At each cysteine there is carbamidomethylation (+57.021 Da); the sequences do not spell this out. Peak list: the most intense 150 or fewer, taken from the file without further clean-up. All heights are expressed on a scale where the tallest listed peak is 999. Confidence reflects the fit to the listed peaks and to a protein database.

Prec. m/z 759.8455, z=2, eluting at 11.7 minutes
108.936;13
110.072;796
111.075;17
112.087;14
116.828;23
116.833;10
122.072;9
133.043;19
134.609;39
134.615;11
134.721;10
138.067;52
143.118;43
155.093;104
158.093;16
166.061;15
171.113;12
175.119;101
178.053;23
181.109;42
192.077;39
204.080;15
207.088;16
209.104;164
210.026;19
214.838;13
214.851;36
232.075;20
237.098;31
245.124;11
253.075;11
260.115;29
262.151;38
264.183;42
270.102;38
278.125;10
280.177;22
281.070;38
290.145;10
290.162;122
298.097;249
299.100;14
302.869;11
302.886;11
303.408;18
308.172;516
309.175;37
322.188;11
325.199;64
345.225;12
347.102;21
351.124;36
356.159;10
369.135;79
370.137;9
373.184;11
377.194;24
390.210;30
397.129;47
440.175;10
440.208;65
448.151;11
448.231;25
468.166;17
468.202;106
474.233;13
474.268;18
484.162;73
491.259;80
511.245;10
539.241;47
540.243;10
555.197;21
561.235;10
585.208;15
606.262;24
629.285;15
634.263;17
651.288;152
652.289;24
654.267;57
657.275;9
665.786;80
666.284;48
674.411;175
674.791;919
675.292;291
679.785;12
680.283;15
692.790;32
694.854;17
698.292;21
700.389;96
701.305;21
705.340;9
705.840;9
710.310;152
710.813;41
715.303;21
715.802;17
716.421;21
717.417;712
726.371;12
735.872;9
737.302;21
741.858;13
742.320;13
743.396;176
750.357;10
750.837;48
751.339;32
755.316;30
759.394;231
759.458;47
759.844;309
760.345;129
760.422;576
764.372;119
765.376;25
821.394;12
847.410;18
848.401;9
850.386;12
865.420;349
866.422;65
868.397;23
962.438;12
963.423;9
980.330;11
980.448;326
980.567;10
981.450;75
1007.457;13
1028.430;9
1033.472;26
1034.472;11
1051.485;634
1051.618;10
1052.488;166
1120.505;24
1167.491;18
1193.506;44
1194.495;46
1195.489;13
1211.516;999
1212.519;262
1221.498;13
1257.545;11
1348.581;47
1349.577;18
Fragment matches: 175.119 [y_1] | 262.151 [y_2] | 390.210 [y_3] | 491.259 [y_4] | 651.288 [y_5] | 764.372 [y_6] | 865.420 [y_7] | 980.448 [y_8] | 1051.485 [y_9] | 1211.516 [y_10] | 606.262 [y_10^2+] | 1348.581 [y_11] | 674.791 [y_11^2+] | 710.310 [y_12^2+] | 171.113 [b_2] | 308.172 [b_3] | 468.202 [b_4] | 539.241 [b_5] | 654.267 [b_6] | 755.316 [b_7] | 868.397 [b_8] | 1028.430 [b_9] | 1257.545 [b_11] | 158.093 [y_1-NH3] | 245.124 [y_2-NH3] | 373.184 [y_3-NH3] | 474.233 [y_4-NH3] | 634.263 [y_5-NH3] | 847.410 [y_7-H2O] | 848.401 [y_7-NH3] | 962.438 [y_8-H2O] | 963.423 [y_8-NH3] | 1033.472 [y_9-H2O] | 1193.506 [y_10-H2O] | 1194.495 [y_10-NH3] | 665.786 [y_11-H2O^2+] | 701.305 [y_12-H2O^2+] | 290.162 [b_3-H2O] | 737.302 [b_7-H2O] | 850.386 [b_8-H2O] | 143.118 [a_2] | 280.177 [a_3] | 440.208 [a_4] | 511.245 [a_5] | 750.837 [prec-H2O^2+] | 759.844 [prec^2+] | 181.109 [int(AH-CO)] | 204.080 [int(CA-CO)] | 209.104 [int(AH)] | 232.075 [int(CA)] | 270.102 [int(HC-CO)] | 298.097 [int(HC)] | 347.102 [int(CAD)] | 369.135 [int(AHC)] | 440.175 [int(AHCA)] | 448.151 [int(CADT)] | 484.162 [int(HCAD)] | 110.072 [imm H] | 112.087 [imm R-NH3] | 133.043 [imm C(cam)] | 111.075 [imm H M+1] | 299.100 [int(HC) M+1] | 309.175 [b_3 M+1] | 370.137 [int(AHC) M+1] | 540.243 [b_5 M+1] | 652.289 [y_5 M+1] | 666.284 [y_11-H2O^2+ M+1] | 675.292 [y_11^2+ M+1] | 710.813 [y_12^2+ M+1] | 751.339 [prec-H2O^2+ M+1] | 760.345 [prec^2+ M+1] | 765.376 [y_6 M+1] | 866.422 [y_7 M+1] | 981.450 [y_8 M+1] | 1034.472 [y_9-H2O M+1] | 1052.488 [y_9 M+1] | 1195.489 [y_10-NH3 M+1] | 1212.519 [y_10 M+1] | 1349.577 [y_11 M+1]
Proposed peptide: VAHCADTLCTQSR
Certainty: near certain, 99%
Molecular formula: C59H99N21O22S2
Monoisotopic mass: 1517.6715 Da
Mass error: +3.3 ppm
Explained intensity: 72%
Bond coverage: 12 of 12
From protein: Uncharacterized protein (NITINOP_1004, A0A0S4KUG9)
Position in protein: 486-498
Species: Candidatus Nitrospira
Measured neutral mass: 1517.676 Da
Order not shown by the fragments: none

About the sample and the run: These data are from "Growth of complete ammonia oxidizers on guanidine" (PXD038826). The biological material was derived from Candidatus Nitrospira inopinata. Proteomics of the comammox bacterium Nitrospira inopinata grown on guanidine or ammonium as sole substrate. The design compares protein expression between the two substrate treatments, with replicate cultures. Proteolytic enzyme: trypsin. How were the spectra acquired? On Q Exactive HF, using HCD.